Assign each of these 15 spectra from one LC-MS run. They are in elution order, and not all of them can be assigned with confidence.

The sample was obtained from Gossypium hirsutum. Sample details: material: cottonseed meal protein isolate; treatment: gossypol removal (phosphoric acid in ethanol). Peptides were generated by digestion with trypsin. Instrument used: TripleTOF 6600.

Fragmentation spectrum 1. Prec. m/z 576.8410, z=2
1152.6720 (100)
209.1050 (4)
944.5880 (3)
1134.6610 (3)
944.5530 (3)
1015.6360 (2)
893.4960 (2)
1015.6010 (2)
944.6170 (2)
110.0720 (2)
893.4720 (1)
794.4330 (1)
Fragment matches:
  110.0720 immonium H
  209.1050 b2
  893.4720 b9
  944.5880 y9
  1015.6010 y10
  1152.6720 precursor
Top hit: HASTVGQLVLK
Confidence: high
Precursor error: +1.0 ppm | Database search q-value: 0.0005

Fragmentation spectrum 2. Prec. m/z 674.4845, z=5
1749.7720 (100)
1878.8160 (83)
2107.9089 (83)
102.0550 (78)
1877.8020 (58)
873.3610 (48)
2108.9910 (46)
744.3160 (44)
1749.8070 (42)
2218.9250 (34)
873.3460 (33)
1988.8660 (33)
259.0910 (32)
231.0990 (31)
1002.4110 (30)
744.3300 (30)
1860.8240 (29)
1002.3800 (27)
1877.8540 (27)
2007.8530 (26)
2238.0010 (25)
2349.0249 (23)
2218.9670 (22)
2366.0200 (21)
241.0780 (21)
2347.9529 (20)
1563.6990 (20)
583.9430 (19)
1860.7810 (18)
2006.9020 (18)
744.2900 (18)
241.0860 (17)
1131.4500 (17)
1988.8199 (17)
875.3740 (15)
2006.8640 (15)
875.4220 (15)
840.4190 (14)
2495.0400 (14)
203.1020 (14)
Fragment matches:
  102.0550 a1
  203.1020 internal-ET-CO
  231.0990 internal-ET
  259.0910 internal-EE
  583.9430 y14+++
  744.3160 b6
  840.4190 y6
  873.3610 b7
  1002.4110 b8
  1131.4500 b9
  1563.6990 y12
  1749.7720 y14
  1860.8240 y15-H2O
  1878.8160 y15
  2007.8530 y16
  2238.0010 y18
  2349.0249 y19-H2O
Top hit: EREEEAEEEETEEGEQEQSHNPFHFHR
Confidence: high
Precursor error: -0.7 ppm | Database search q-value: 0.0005

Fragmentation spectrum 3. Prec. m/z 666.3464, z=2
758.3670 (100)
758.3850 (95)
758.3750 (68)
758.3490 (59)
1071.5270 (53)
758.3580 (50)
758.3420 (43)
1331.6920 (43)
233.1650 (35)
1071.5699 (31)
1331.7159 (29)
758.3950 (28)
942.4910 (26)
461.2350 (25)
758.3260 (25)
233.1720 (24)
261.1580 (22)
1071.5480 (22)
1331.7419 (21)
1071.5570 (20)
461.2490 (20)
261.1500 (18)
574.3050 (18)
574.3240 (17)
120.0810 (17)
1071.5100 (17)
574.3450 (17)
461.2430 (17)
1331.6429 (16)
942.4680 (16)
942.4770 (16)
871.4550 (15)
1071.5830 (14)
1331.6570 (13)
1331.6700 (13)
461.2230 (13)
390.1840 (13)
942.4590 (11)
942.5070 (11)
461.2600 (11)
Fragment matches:
  120.0810 immonium F
  233.1650 a2
  261.1580 b2
  461.2430 b4
  574.3240 b5
  758.3670 y6
  871.4550 y7
  942.4910 y8
  1071.5270 y9
  1331.6920 precursor
Top hit: LFEALPQEEQK
Confidence: high
Precursor error: +1.0 ppm | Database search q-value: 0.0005 | Organism: Gossypium hirsutum

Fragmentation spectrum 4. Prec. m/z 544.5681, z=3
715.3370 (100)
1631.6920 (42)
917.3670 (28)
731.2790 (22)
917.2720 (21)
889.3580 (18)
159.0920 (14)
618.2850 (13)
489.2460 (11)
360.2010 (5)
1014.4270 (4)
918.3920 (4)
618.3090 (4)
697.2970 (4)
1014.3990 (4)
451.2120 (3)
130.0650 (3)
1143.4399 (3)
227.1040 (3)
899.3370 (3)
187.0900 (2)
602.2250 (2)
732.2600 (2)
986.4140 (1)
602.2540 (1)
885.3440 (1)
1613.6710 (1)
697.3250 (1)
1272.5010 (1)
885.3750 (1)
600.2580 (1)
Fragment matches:
  159.0920 immonium W
  227.1040 internal-PE
  360.2010 y3
  451.2120 y7++
  489.2460 y4
  618.2850 y5
  697.3250 y6-H2O
  715.3370 y6
  731.2790 b6
  899.3370 b7-H2O
  917.3670 b7
  986.4140 a8
  1014.4270 b8
  1143.4399 b9
  1272.5010 b10
  1631.6920 precursor
Top hit: MEHGFEWPEEGQR
Confidence: high
Precursor error: -0.6 ppm | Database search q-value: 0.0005

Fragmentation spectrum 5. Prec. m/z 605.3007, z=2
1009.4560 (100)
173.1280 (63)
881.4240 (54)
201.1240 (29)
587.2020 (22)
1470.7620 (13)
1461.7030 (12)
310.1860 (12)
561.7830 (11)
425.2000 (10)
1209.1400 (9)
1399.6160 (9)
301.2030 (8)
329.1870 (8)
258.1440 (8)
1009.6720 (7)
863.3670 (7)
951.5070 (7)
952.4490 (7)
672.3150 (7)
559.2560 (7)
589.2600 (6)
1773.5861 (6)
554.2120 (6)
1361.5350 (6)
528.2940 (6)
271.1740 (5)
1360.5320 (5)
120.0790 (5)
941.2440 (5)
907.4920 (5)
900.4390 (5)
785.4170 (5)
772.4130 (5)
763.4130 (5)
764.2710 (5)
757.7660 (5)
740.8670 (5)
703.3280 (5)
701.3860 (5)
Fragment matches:
  173.1280 a2
  201.1240 b2
  258.1440 b3
  329.1870 b4
  425.2000 y3
  561.7830 y10++
  672.3150 b7
  785.4170 b8
  881.4240 y7
  900.4390 b9
  952.4490 y8
Top hit: SLGADEVIDYK
Confidence: low
Also possible: SLGADEVLDYK (low)
I/L variants: identical fragment masses.

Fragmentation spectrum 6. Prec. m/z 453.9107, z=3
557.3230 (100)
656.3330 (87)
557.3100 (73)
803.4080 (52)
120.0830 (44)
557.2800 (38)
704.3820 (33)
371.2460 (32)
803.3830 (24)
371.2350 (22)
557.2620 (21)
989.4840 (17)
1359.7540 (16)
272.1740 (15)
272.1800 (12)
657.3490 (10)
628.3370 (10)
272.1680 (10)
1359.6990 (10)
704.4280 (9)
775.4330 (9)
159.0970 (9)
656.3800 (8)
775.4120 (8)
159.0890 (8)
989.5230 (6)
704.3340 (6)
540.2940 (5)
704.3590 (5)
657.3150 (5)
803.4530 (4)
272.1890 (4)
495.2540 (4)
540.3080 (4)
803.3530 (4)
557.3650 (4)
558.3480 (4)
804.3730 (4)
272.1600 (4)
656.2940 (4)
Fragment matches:
  120.0830 immonium F
  159.0890 immonium W
  272.1740 y2
  371.2350 y3
  495.2540 b8++
  540.2940 y4-NH3
  557.2620 b5
  557.3230 y4
  628.3370 a6
  656.3330 b6
  704.3820 y5
  775.4120 a7
  803.4080 b7
  803.4530 y6
  989.4840 b8
Top hit: VREGDVFWVPR
Confidence: very high
Precursor error: +0.6 ppm | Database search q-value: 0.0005

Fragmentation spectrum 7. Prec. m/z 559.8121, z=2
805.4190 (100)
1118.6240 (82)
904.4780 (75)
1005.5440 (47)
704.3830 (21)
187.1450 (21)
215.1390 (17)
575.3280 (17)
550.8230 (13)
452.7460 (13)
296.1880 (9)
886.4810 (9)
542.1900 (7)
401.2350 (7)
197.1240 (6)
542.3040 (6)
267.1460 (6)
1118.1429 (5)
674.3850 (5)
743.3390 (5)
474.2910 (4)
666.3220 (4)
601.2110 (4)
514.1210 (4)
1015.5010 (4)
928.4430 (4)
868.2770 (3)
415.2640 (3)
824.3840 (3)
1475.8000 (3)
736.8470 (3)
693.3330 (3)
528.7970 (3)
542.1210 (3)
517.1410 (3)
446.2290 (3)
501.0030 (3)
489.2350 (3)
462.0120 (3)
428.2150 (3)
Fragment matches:
  187.1450 a2
  215.1390 b2
  452.7460 y7++
  474.2910 y3
  575.3280 y4
  704.3830 y5
  805.4190 y6
  886.4810 y7-H2O
  904.4780 y7
  1005.5440 y8
  1118.6240 precursor
Top hit: ITVTETWLR
Confidence: very high
Precursor error: -3.1 ppm | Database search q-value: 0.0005

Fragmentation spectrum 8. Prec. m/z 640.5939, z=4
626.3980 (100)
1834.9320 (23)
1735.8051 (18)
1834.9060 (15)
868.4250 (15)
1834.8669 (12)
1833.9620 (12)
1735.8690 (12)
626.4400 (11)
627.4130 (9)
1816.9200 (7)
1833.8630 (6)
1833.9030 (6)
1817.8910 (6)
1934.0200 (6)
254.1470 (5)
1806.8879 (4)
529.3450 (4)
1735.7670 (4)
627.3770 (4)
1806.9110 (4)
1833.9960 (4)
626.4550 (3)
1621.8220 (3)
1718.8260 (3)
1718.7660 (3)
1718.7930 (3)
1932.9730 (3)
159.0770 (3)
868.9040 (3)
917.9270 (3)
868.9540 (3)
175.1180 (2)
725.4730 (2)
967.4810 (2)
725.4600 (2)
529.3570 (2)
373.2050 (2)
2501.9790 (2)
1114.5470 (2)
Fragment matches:
  159.0770 b2
  175.1180 y1
  254.1470 b3-H2O
  373.2050 b4
  529.3450 y5
  626.3980 y6
  725.4730 y7
  868.4250 b15++
  967.4810 b17++
  1114.5470 b10
  1718.7930 b15-NH3
  1735.8051 b15
  1806.9110 a16
  1816.9200 b16-H2O
  1817.8910 b16-NH3
  1834.9060 b16
Top hit: GTLTFLTHENKESYNVVPGVVVR
Confidence: high
Precursor error: -1.1 ppm | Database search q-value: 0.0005

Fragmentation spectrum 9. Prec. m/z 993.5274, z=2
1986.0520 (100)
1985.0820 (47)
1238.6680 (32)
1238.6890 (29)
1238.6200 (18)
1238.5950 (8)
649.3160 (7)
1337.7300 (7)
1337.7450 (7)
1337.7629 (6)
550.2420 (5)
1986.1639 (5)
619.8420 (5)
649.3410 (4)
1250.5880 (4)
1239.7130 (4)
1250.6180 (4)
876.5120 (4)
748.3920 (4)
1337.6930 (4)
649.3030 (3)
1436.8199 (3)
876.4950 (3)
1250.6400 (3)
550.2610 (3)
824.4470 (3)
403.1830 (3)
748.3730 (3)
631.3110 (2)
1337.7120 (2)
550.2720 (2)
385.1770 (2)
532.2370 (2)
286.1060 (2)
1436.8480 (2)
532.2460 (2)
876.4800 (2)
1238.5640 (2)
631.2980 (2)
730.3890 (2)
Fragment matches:
  286.1060 b3-H2O
  385.1770 b4-H2O
  403.1830 b4
  532.2370 b5-H2O
  550.2420 b5
  619.8420 y12++
  631.3110 b6-H2O
  649.3160 b6
  730.3890 b7-H2O
  748.3920 b7
  876.4950 y8
  1238.6680 y12
  1337.7300 y13
  1436.8199 y14
  1986.0520 precursor
Top hit: SDTVFVVPAGHPFVTVASR
Confidence: high
Precursor error: +1.6 ppm | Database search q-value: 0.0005

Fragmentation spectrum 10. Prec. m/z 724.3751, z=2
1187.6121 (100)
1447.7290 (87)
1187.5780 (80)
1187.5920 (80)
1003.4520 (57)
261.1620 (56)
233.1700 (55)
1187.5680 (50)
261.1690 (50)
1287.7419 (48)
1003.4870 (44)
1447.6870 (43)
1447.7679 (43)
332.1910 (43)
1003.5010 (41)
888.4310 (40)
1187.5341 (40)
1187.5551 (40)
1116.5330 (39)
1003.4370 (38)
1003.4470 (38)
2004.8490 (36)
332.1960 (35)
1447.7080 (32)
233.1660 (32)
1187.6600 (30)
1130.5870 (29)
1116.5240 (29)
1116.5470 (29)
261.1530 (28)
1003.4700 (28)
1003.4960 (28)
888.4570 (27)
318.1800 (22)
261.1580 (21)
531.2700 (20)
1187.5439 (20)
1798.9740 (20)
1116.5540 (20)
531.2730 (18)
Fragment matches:
  233.1660 a2
  261.1580 b2
  318.1800 y3
  332.1960 b3
  888.4310 y8
  1003.4700 y9
  1116.5540 y10
  1130.5870 b10
  1187.5920 b11
Top hit: LFALDDELNVGNK
Confidence: very high
Precursor error: +0.1 ppm | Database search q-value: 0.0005

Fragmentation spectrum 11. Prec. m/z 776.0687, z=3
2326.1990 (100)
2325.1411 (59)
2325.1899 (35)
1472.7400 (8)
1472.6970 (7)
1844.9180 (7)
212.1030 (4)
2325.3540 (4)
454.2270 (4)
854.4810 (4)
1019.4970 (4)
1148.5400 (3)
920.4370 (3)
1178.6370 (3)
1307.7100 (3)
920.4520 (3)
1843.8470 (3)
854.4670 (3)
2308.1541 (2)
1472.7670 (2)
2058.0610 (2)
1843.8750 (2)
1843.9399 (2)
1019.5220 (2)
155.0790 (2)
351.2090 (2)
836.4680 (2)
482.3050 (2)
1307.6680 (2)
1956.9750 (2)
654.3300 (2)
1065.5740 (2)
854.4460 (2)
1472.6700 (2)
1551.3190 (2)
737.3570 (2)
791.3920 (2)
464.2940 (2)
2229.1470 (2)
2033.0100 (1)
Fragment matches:
  155.0790 b2
  351.2090 b4-H2O
  464.2940 b5-H2O
  482.3050 b5
  791.3920 y7
  854.4670 b9
  920.4520 y8
  1019.5220 y9
  1065.5740 b11
  1148.5400 y10
  1178.6370 b12
  1307.6680 b13
  1472.7400 y13
  1844.9180 y17
  2033.0100 b20
  2229.1470 y21
  2326.1990 precursor
Top hit: PGLTIGDTVPNLEVETTHGTFK
Confidence: high
Precursor error: -0.4 ppm | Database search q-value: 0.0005 | Organism: Gossypium hirsutum

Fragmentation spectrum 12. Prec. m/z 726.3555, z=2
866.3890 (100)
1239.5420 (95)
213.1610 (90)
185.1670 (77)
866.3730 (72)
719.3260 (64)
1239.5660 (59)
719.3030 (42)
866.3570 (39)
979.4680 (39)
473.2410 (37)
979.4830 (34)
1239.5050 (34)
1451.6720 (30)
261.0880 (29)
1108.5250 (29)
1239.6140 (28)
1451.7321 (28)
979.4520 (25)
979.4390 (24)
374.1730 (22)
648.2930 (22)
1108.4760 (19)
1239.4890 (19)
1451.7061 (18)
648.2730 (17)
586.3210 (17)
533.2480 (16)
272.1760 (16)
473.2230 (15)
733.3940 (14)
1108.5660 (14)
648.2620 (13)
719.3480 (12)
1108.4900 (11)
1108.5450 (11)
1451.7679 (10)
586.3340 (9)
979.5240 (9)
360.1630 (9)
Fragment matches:
  185.1670 a2
  213.1610 b2
  261.0880 internal-ME
  272.1760 y2
  360.1630 y6++
  374.1730 internal-MEL
  473.2410 b4
  533.2480 y4
  586.3210 b5
  648.2730 y5
  719.3030 y6
  733.3940 b6
  866.3890 y7
  979.4680 y8
  1108.5250 y9
  1239.5420 y10
  1451.7061 precursor
Top hit: IVMELFADC[Carbamidomethyl]TPR
Confidence: very high
Precursor error: +1.1 ppm | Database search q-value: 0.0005

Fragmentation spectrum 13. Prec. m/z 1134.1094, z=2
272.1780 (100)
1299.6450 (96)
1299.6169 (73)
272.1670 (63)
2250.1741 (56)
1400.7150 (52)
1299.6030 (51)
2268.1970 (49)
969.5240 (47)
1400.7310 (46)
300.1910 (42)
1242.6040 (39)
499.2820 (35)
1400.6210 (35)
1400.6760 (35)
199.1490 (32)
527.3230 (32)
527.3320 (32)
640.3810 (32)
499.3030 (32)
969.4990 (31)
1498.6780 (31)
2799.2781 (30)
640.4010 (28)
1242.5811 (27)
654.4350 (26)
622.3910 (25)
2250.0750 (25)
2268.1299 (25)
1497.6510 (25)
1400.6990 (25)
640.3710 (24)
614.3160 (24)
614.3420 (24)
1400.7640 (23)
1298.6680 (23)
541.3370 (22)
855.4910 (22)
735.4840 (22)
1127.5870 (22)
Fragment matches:
  272.1670 y2
  300.1910 b3
  499.3030 y4
  527.3230 b5
  614.3160 y5
  622.3910 b6-H2O
  640.4010 b6
  735.4840 b7-H2O
  969.4990 y8
  1127.5870 y10
  1298.6680 y12
Top hit: VVTINLLDTGNSANQLDNIPR
Confidence: high
Precursor error: +5.5 ppm | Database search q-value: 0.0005

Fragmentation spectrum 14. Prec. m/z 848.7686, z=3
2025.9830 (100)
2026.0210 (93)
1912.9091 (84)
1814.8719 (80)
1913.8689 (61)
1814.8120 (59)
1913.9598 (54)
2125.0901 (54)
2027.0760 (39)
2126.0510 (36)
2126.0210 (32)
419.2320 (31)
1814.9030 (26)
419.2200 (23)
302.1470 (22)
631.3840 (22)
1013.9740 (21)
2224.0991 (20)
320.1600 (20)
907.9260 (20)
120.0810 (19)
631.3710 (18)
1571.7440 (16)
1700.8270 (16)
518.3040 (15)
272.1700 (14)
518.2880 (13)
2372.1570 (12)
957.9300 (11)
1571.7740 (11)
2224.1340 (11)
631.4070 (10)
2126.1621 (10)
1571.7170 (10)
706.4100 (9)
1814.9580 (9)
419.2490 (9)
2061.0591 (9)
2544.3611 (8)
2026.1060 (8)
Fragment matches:
  120.0810 immonium F
  272.1700 y2
  302.1470 b3-H2O
  320.1600 b3
  419.2320 b4
  518.3040 b5
  631.3840 b6
  706.4100 y6
  907.9260 y16++
  1571.7740 y14
  1700.8270 y15
  1814.8719 y16
  1913.9598 y17
  2126.0510 y19
Top hit: ATFVVLVNEGNGYVEM[Oxidation]VSPHLPR
Confidence: high
Precursor error: -0.1 ppm | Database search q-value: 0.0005

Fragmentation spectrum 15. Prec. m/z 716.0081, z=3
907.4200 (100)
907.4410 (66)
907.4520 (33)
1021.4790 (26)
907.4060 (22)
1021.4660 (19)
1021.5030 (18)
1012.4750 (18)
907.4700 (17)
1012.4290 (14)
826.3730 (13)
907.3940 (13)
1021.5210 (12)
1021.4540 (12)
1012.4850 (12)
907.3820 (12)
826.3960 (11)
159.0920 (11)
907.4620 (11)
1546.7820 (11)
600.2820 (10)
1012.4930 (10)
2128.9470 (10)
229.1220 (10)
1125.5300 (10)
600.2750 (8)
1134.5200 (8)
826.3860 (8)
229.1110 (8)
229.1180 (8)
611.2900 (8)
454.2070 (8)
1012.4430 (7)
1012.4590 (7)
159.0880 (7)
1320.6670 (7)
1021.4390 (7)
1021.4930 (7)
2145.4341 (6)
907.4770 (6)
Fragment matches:
  159.0920 immonium W
  229.1180 b2
  600.2820 b5
  611.2900 y4
  826.3860 b7
  907.4410 y7
  1012.4590 b8
  1021.4790 y8
  1125.5300 b9
Top hit: VEIEEPEWINPQADYWK
Confidence: high
Precursor error: -1.4 ppm | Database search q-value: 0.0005